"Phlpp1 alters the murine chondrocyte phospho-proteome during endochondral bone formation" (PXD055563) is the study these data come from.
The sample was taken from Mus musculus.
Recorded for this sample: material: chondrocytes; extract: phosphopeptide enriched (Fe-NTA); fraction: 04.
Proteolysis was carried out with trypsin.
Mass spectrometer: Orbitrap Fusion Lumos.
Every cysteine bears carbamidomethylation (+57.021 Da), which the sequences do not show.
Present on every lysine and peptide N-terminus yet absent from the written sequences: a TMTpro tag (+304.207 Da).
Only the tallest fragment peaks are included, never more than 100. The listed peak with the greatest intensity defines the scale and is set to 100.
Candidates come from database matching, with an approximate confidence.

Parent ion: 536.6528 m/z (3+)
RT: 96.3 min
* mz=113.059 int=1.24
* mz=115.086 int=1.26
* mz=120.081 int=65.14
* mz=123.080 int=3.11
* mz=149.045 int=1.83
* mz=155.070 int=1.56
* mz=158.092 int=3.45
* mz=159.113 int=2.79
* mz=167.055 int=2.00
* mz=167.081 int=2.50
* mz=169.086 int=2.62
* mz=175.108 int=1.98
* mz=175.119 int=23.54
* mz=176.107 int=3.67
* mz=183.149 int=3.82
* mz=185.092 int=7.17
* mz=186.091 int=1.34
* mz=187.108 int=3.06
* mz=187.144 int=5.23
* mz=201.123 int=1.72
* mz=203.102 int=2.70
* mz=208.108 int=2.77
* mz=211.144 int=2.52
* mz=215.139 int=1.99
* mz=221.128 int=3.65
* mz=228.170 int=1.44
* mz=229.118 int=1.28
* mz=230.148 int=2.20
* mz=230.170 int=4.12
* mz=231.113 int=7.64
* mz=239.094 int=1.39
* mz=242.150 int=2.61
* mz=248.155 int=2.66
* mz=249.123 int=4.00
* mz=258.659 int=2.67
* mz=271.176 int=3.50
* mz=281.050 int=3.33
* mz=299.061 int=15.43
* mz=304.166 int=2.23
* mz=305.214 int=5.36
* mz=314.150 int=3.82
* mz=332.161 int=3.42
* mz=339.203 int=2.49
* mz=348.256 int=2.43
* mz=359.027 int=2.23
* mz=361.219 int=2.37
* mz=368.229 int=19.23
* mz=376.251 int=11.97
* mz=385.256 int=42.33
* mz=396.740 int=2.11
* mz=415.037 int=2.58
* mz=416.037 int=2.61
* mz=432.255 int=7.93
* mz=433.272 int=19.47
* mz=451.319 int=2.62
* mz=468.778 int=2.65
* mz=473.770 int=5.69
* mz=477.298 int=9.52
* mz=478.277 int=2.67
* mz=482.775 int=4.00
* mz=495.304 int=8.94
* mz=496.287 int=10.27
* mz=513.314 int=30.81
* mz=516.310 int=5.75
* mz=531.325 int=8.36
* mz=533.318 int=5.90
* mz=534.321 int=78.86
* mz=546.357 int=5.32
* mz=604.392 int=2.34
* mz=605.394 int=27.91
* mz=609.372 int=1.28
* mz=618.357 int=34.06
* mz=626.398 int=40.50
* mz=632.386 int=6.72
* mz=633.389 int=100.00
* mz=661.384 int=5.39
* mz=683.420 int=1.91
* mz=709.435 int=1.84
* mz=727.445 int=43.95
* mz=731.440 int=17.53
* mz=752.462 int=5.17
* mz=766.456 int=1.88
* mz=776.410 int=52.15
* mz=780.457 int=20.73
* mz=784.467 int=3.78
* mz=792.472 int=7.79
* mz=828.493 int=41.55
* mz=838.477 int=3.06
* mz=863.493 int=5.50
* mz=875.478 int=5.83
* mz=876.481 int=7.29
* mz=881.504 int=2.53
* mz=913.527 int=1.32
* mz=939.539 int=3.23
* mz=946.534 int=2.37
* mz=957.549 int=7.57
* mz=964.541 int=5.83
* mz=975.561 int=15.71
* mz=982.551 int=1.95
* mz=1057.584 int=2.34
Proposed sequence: ATGVFTTLQPLR
Estimated probability: 0.99
PTMs: only the fixed ones | Elemental formula: C67[13C]7H123N17[15N]2O20 | Monoisotopic mass: 1606.9367 Da | Bonds covered: 10 of 11 | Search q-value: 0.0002 | Precursor neutral mass: 1606.937 Da | Order taken from the database: P10-L11
Fragment annotation: 175.119: y_1 +R; 385.256: y_3 +PL; 513.314: y_4 +Q; 626.398: y_5 +L; 727.445: y_6 +T; 828.493: y_7 +T; 975.561: y_8 +F; 376.251: b_1 +A; 477.298: b_2 +T; 534.321: b_3 +G; 633.389: b_4 +V; 780.457: b_5 +F; 881.504: b_6 +T; 982.551: b_7 +T; 158.092: y_1-NH3; 271.176: y_2-NH3; 368.229: y_3-NH3; 495.304: y_4-H2O; 496.287: y_4-NH3; 609.372: y_5-NH3; 709.435: y_6-H2O; 957.549: y_8-H2O; 516.310: b_3-H2O; 863.493: b_6-H2O; 964.541: b_7-H2O; 348.256: a_1; 605.394: a_4; 752.462: a_5; 175.108: int(TT-CO); 183.149: int(PL-CO); 185.092: int(TT-H2O); 187.144: int(TL-CO); 203.102: int(TT); 211.144: int(PL); 215.139: int(TL); 221.128: int(FT-CO); 231.113: int(FT-H2O); 242.150: int(LQ); 249.123: int(FT); 304.166: int(GVF); 339.203: int(LQP); 120.081: Imm-F; 305.214: cleaved tag